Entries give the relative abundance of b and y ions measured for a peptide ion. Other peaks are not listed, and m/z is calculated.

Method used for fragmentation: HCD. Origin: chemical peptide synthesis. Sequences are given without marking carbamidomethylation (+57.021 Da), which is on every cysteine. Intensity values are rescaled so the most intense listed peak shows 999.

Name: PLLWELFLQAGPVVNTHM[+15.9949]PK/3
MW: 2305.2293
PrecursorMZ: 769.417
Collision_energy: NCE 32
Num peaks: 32
147.113 76 y1
211.144 999 b2
244.166 237 y2
324.228 450 b3
372.179 59 y6^2+
391.201 240 y3
421.713 63 y7^2+
510.307 195 b4
519.774 403 y9^2+
528.260 69 y4
548.284 315 y10^2+
583.803 157 y11^2+
629.308 138 y5
639.350 471 b5
647.832 123 y12^2+
704.374 161 y13^2+
743.350 392 y6
752.434 493 b6
777.909 154 y14^2+
834.451 122 y15^2+
842.419 383 y7
898.972 114 y16^2+
899.503 607 b7
941.487 90 y8
992.011 97 y17^2+
1012.587 184 b8
1038.540 385 y9
1095.562 538 y10
1140.645 79 b9
1166.599 385 y11
1294.657 111 y12
1407.741 85 y13

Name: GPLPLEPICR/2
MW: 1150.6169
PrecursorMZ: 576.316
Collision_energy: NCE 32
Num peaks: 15
155.081 486 b2
175.119 32 y1
268.166 80 b3
335.150 15 y2
365.218 10 b4
442.737 398 y7^2+
448.234 7 y3
478.302 10 b5
499.279 12 y8^2+
545.286 459 y4
607.345 10 b6
674.329 279 y5
787.413 178 y6
884.466 999 y7
997.550 92 y8

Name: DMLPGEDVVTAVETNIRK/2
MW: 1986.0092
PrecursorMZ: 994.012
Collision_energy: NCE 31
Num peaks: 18
147.113 94 y1
247.075 500 b2
303.214 31 y2
360.159 76 b3
530.341 32 y4
631.389 105 y5
760.431 156 y6
765.910 31 y14^2+
814.436 999 y15^2+
859.500 139 y7
870.978 103 y16^2+
930.537 251 y8
1031.584 439 y9
1130.653 293 y10
1229.721 39 y11
1344.748 82 y12
1530.812 30 y14
1627.865 126 y15

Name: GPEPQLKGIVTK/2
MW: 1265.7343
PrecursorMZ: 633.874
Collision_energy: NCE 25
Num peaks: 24
147.113 167 y1
155.081 212 b2
248.160 238 y2
284.124 329 b3
347.229 97 y3
460.313 8 y4
492.316 999 y9^2+
509.235 34 b5
510.298 8 b10^2+
517.334 103 y5
556.837 77 y10^2+
560.822 39 b11^2+
605.364 43 y11^2+
622.320 84 b6
645.429 87 y6
750.414 30 b7
758.513 66 y7
807.436 12 b8
886.572 31 y8
920.520 69 b9
983.625 585 y9
1019.588 192 b10
1112.667 83 y10
1120.636 112 b11

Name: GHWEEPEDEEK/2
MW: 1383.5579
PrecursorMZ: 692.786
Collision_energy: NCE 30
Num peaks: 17
147.113 84 y1
195.088 999 b2
276.155 78 y2
381.167 261 b3
405.198 45 y3
510.210 104 b4
520.225 57 y4
639.252 175 b5
664.276 89 y10^2+
746.320 323 y6
865.348 17 b7
875.363 128 y7
980.374 31 b8
1004.405 248 y8
1109.417 40 b9
1190.485 583 y9
1238.460 28 b10

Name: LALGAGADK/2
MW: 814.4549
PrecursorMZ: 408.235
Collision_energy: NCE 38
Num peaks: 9
147.113 830 y1
185.128 735 b2
262.140 543 y2
333.177 280 y3
390.198 512 y4
461.235 288 y5
518.257 999 y6
631.341 486 y7
702.378 274 y8

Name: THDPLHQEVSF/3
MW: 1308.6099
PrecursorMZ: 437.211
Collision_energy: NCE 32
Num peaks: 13
166.086 999 y1
239.114 322 b2
253.118 166 y2
351.172 69 b6^2+
354.141 238 b3
415.201 288 b7^2+
451.194 17 b4
479.723 440 b8^2+
529.257 57 b9^2+
564.278 103 b5
701.337 120 b6
829.395 25 b7
958.438 26 b8

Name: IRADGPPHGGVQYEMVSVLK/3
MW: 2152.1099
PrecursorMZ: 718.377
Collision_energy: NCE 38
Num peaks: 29
147.113 366 y1
257.143 22 b5^2+
260.197 279 y2
270.192 30 b2
305.669 355 b6^2+
354.195 30 b7^2+
359.265 33 y3
422.725 227 b8^2+
446.297 115 y4
451.236 232 b9^2+
456.257 432 b4
479.746 454 b10^2+
513.278 999 b5
529.281 295 b11^2+
545.366 37 y5
593.310 669 b12^2+
610.331 162 b6
674.841 295 b13^2+
676.406 68 y6
707.383 37 b7
739.363 958 b14^2+
804.883 369 b15^2+
844.442 146 b8
854.417 26 b16^2+
901.464 39 b9
958.485 32 b10
968.512 31 y8
1057.554 107 b11
1185.612 60 b12

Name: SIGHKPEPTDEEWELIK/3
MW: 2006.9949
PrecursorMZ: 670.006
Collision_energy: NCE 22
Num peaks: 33
147.113 140 y1
201.123 264 b2
258.145 40 b3
260.197 51 y2
373.281 56 y3
375.201 64 b7^2+
395.204 46 b4
423.727 85 b8^2+
474.251 187 b9^2+
502.324 39 y4
523.299 34 b5
531.764 220 b10^2+
596.286 115 b11^2+
630.311 328 y10^2+
660.807 200 b12^2+
688.403 142 y5
743.359 48 y12^2+
749.394 158 b7
753.847 35 b13^2+
807.406 124 y13^2+
817.445 100 y6
818.368 124 b14^2+
874.910 200 b15^2+
875.936 160 y14^2+
904.447 999 y15^2+
931.452 86 b16^2+
946.488 126 y7
947.495 63 b9
1061.515 141 y8
1062.521 86 b10
1162.563 41 y9
1259.615 39 y10
1485.711 32 y12

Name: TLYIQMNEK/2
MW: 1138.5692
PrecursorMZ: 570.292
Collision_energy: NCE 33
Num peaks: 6
147.113 381 y1
215.139 999 b2
276.155 229 y2
378.202 129 b3
390.198 531 y3
521.239 702 y4

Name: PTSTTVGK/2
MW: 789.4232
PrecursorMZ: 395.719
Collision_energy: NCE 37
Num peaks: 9
147.113 717 y1
199.108 185 b2
204.134 999 y2
286.140 30 b3
303.203 507 y3
404.250 209 y4
505.298 128 y5
592.330 253 y6
693.378 299 y7

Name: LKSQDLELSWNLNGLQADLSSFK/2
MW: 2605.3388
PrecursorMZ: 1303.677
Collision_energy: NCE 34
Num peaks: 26
147.113 147 y1
242.186 387 b2
294.181 424 y2
329.218 175 b3
381.213 527 y3
457.277 201 b4
468.245 879 y4
572.304 463 b5
581.329 853 y5
685.388 254 b6
696.356 796 y6
767.393 964 y7
814.430 578 b7
895.452 646 y8
927.515 676 b8
1014.547 294 b9
1065.557 999 y10
1179.600 820 y11
1200.626 203 b10
1247.135 183 y22^2+
1292.684 519 y12
1314.669 193 b11
1406.727 742 y13
1592.807 562 y14
1679.839 709 y15
1792.923 320 y16

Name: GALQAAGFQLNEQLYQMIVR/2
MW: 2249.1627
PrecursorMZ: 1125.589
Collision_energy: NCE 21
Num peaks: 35
175.119 706 y1
242.150 289 b3
274.187 620 y2
370.208 147 b4
387.271 656 y3
441.246 431 b5
512.283 987 b6
518.312 681 y4
569.304 357 b7
646.370 700 y5
716.373 923 b8
809.434 999 y6
844.431 590 b9
905.469 114 y15^2+
922.518 390 y7
940.988 355 y16^2+
957.515 708 b10
1005.017 413 y17^2+
1050.576 486 y8
1061.559 289 y18^2+
1071.558 211 b11
1179.619 397 y9
1200.601 228 b12
1293.662 939 y10
1406.746 588 y11
1441.743 455 b14
1534.805 895 y12
1604.807 231 b15
1681.873 295 y13
1732.865 185 b16
1738.895 878 y14
1809.932 491 y15
1863.906 191 b17
1880.969 186 y16
1976.990 170 b18